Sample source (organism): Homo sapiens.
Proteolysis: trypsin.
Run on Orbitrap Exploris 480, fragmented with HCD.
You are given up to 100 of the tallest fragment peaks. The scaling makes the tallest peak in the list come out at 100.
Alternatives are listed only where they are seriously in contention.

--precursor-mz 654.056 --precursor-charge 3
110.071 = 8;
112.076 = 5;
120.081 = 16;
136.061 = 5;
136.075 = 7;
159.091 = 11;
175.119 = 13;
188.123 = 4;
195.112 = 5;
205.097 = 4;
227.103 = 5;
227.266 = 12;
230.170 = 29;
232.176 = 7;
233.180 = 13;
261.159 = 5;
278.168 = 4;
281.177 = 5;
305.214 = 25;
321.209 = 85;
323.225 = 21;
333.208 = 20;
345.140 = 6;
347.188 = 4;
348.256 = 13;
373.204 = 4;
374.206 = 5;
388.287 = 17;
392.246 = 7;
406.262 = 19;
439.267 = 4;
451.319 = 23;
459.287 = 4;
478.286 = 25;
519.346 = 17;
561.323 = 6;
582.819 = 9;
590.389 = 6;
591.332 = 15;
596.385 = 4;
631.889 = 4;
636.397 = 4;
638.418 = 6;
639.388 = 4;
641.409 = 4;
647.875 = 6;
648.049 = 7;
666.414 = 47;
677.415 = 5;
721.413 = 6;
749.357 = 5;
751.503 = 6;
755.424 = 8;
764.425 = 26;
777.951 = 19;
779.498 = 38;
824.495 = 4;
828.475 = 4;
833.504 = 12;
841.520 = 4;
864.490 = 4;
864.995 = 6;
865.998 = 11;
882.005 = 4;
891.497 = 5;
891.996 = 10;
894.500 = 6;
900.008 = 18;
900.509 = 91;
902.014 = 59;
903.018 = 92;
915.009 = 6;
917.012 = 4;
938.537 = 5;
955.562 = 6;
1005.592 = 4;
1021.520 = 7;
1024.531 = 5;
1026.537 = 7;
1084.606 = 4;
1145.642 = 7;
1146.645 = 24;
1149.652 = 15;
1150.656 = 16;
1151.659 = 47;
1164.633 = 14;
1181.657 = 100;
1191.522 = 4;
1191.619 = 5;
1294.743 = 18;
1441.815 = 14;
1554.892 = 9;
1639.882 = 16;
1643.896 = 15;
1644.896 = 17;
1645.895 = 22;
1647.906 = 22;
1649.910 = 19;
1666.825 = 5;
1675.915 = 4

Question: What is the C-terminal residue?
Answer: Lysine, written K.

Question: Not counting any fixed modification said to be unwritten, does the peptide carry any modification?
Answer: Yes. Present: a TMTpro tag on the N-terminus and a TMTpro tag on K11.

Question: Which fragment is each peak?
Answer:
451.319: y1 +K[+304.2071]
841.520: y4 +SFR
955.562: y5 +N
478.286: y5++
1084.606: y6 +E
1181.657: y7 +P
591.332: y7++
1294.743: y8 +I
647.875: y8++
1441.815: y9 +F
721.413: y9++
1554.892: y10 +L
777.951: y10++
406.262: b1 +[+304.2071]-T
519.346: b2 +L
666.414: b3 +F
779.498: b4 +I
1005.592: b6 +PE
755.424: b10++
590.389: y2-NH3
824.495: y4-NH3
938.537: y5-NH3
1164.633: y7-NH3
582.819: y7-NH3++
638.418: a3
751.503: a4
648.049: precursor-H2O+++
120.081: immonium F
305.214: whole tag

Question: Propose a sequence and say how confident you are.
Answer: [+304.2071]-TLFIPENSFRK[+304.2071]
Confidence in the match: confident